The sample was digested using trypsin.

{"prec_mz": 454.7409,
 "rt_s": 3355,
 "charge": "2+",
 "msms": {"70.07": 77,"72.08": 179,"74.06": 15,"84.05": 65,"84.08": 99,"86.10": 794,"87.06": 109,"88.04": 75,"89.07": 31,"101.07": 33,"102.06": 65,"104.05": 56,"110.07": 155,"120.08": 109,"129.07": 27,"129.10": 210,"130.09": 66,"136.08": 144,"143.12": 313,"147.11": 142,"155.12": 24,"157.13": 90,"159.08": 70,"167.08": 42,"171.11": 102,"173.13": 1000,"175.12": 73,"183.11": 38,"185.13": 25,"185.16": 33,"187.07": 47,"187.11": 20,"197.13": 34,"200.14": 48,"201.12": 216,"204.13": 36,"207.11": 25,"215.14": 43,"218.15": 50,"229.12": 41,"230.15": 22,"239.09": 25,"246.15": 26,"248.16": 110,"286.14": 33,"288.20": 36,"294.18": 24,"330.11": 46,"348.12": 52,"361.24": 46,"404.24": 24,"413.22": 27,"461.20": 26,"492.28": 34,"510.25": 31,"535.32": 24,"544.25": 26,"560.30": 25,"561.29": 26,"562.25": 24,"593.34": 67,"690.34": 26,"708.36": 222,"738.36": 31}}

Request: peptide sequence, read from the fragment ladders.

Taking the precursor at m/z 454.7409 with its charge of 2+, we get a neutral mass of 907.467 Da.

Starting from water plus a proton (19.018), the y series reads from the C-terminus:
y1 147.11: +128.09 = K
y2 248.16: +101.05 = T
y3 361.24: +113.08 = L/I
y4 492.28: +131.04 = M
y5 593.34: +101.06 = T
y6 708.36: +115.02 = D
Remainder from the last y ion to MH+: 200.11 = a gap that may be L/I + S, or T + V (this step gives no order)

So far the sequence reads <200.11>DTMLTK, with masses in place of the unread parts. L is written for L/I.

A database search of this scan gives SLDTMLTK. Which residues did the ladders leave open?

200.11: SL, 200.116 by calculation
Its calculated mass is 907.468 Da, and the precursor gives 907.467.

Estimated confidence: secure
Fragment matches: 74.06 imm(T) | 84.08 imm(K-NH3) | 86.10 imm(L/I) | 88.04 imm(D) | 104.05 imm(M) | 129.10 y1-H2O | 130.09 y1-NH3 | 147.11 y1 | 173.13 a2 | 183.11 b2-H2O | 197.13 LT-H2O internal | 201.12 b2 | 215.14 LT internal | 229.12 LD internal | 230.15 y2-H2O | 248.16 y2 | 330.11 DTM-H2O internal | 348.12 DTM internal | 361.24 y3 | 461.20 LDTM internal | 492.28 y4 | 593.34 y5 | 690.34 y6-H2O | 708.36 y6